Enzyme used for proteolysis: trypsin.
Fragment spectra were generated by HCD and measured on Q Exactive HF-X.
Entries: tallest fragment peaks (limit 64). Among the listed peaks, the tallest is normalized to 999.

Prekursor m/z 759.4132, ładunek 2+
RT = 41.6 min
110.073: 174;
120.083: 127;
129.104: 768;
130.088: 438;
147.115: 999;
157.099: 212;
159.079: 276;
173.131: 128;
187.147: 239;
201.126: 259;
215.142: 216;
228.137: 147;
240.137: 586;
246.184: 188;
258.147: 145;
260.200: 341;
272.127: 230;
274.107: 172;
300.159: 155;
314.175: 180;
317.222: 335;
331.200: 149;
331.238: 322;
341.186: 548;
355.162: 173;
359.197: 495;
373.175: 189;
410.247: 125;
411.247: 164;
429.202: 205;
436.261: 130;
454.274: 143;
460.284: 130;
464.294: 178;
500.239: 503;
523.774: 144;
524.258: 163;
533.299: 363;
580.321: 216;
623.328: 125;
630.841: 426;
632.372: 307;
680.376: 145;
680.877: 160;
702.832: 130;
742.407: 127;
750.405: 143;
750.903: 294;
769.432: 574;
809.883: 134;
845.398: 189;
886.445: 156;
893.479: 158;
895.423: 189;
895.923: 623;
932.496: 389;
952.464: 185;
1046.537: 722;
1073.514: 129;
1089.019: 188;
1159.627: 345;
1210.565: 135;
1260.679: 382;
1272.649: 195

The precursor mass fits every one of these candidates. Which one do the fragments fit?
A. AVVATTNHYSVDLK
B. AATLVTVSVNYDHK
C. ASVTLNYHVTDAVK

Final answer: C, ASVTLNYHVTDAVK.

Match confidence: 99%
Assignments:
147.115: y(1)
246.184: y(2)
317.222: y(3)
533.299: y(5)
632.372: y(6)
769.432: y(7)
932.496: y(8)
1046.537: y(9)
523.774: y(9)^2
1159.627: y(10)
580.321: y(10)^2
1260.679: y(11)
630.841: y(11)^2
680.376: y(12)^2
159.079: b(2)
258.147: b(3)
359.197: b(4)
886.445: b(8)
1272.649: b(12)
129.104: y(1)-H2O
130.088: y(1)-NH3
240.137: b(3)-H2O
341.186: b(4)-H2O
454.274: b(5)-H2O
331.200: a(4)
750.405: p-H2O^2
750.903: p-NH3^2
173.131: internal VT-CO
187.147: internal TL-CO
201.126: internal VT
215.142: internal TL
228.137: internal LN
110.073: imm(H)
680.877: y(12)^2 iso1